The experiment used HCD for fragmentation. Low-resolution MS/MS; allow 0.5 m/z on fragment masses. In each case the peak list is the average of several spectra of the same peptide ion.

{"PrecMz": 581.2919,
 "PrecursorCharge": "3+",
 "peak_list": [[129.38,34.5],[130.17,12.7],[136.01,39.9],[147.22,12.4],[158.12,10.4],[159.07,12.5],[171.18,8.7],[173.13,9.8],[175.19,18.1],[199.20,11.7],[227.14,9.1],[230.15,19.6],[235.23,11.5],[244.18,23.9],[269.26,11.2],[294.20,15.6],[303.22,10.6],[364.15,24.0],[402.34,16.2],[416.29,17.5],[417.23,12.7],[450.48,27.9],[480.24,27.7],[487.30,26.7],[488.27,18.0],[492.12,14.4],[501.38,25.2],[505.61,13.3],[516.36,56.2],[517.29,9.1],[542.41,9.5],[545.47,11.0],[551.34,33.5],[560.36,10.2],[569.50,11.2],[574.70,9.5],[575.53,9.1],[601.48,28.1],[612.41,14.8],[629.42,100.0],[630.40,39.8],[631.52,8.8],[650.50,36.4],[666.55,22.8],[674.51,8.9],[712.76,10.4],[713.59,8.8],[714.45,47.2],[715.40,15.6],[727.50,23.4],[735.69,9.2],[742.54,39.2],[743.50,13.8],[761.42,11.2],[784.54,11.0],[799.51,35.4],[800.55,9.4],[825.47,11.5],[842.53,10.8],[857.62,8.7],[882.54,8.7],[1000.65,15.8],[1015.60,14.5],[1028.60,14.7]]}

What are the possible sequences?
REMVILGTQYAGEM(+15.99)K
Assignment confidence: almost certain

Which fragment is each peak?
{"136.01": "immonium Y", "147.22": "y1", "294.20": "y2", "480.24": "y4", "516.36": "b4", "517.29": "b4 isotope", "551.34": "y5", "612.41": "b5-NH3", "629.42": "b5", "630.40": "b5 isotope", "714.45": "y6", "715.40": "y6 isotope", "742.54": "b6", "743.50": "b6 isotope", "799.51": "b7", "800.55": "b7 isotope", "825.47": "y7-NH3", "842.53": "y7", "882.54": "b8-H2O", "1000.65": "y9 or a9", "1028.60": "b9"}

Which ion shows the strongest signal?
At m/z 629.42 the ion is b5, which denotes the first 5 residues (REMVI), charge 1+.

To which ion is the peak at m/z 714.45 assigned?
m/z 714.45 is y6: the last 6 residues (YAGEMK), charge 1+.

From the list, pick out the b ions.
b4, b5, b6, b7 and b9.

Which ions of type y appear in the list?
y1, y2, y4, y5, y6 and y7.